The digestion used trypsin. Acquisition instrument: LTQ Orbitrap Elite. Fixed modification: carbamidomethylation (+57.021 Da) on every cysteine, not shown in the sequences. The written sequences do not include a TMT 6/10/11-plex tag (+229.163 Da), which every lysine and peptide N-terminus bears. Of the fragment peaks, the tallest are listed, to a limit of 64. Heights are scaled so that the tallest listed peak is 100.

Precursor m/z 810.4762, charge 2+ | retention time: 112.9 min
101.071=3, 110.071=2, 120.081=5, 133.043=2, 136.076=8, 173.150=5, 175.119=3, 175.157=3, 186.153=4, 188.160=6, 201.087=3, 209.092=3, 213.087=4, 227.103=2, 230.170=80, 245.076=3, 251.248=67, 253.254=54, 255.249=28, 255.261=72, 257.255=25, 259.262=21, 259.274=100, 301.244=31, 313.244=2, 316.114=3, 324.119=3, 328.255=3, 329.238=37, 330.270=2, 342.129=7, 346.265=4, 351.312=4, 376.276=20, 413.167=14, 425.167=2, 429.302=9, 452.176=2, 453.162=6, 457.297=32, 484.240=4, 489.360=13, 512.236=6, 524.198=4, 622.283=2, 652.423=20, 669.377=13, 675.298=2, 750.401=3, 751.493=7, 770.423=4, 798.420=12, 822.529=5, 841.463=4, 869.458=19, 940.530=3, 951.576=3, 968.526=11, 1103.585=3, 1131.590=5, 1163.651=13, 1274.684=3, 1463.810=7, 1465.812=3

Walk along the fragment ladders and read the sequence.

Precursor (2+) at m/z 810.4762: neutral mass 1618.938 Da.

y ladder (C-terminus first), start = water + proton (19.018):
y1 376.276: +357.258 = K(+229.16)
y2 489.360: +113.084 = L/I
y3 652.423: +163.063 = Y
y4 751.493: +99.070 = V
y5 822.529: +71.036 = A
y6 951.576: +129.047 = E
y8 1163.651: +212.075 = a gap consistent with D + P
Step from the final y ion to the whole peptide (MH+): 456.29 = a gap consistent with A + R, or L/I + N, or Q + V, after taking off the terminal +229.16

b series | from N-terminus | start H+ (1.007):
b1 329.238: +328.231 = V with the terminal +229.16
b2 457.297: +128.059 = Q
b4 669.377: +212.080 = a gap consistent with D + P
b5 798.420: +129.043 = E
b6 869.458: +71.038 = A
b7 968.526: +99.068 = V
b8 1131.590: +163.064 = Y
From the final b ion to the whole peptide (MH+ minus water): 470.34 = a gap consistent with K(+229.16) + L/I

Partial sequence: VQ(212.080 Da)EAVYLK. I and L are not distinguished.

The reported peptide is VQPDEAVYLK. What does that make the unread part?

PD accounts for the 212.080 gap (calc. 212.080).
Whole peptide: calculated 1618.934 Da, measured 1618.938.

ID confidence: 99%
Identified fragments: 376.276 is y1, 489.360 is y2, 652.423 is y3, 751.493 is y4, 822.529 is y5, 951.576 is y6, 1163.651 is y8, 329.238 is b1, 457.297 is b2, 669.377 is b4, 798.420 is b5, 869.458 is b6, 968.526 is b7, 1131.590 is b8, 1274.684 is y9-NH3, 301.244 is a1, 429.302 is a2, 770.423 is a5, 841.463 is a6, 940.530 is a7, 316.114 is internal DEA, 324.119 is internal PDE-H2O, 342.129 is internal PDE, 413.167 is internal PDEA, 512.236 is internal PDEAV, 675.298 is internal PDEAVY, 101.071 is imm Q, 136.076 is imm Y, 230.170 is tag ion